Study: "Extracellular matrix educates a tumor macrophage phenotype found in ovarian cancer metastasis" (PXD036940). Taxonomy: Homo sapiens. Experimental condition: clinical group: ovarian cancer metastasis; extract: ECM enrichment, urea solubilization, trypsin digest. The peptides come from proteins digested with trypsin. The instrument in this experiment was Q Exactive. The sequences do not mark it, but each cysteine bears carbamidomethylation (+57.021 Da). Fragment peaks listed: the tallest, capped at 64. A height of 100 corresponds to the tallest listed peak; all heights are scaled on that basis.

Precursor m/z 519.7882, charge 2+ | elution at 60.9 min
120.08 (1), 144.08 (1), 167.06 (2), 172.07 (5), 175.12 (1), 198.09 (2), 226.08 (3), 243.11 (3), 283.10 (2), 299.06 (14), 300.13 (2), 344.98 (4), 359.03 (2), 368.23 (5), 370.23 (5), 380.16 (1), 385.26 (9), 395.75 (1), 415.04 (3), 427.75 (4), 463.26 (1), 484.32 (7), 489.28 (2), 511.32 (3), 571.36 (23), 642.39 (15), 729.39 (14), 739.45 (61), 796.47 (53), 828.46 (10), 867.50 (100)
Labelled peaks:
175.12 → y1 +R
385.26 → y3 +PL
484.32 → y4 +V
571.36 → y5 +S
642.39 → y6 +A
739.45 → y7 +P
370.23 → y7^2
796.47 → y8 +G
867.50 → y9 +A
172.07 → b1 +[+43.0058]-Q
243.11 → b2 +A
300.13 → b3 +G
368.23 → y3-NH3
226.08 → b2-NH3
283.10 → b3-NH3
380.16 → b4-NH3
144.08 → a1
Ranking:
* [+43.0058]-QAGPASVPLR 60%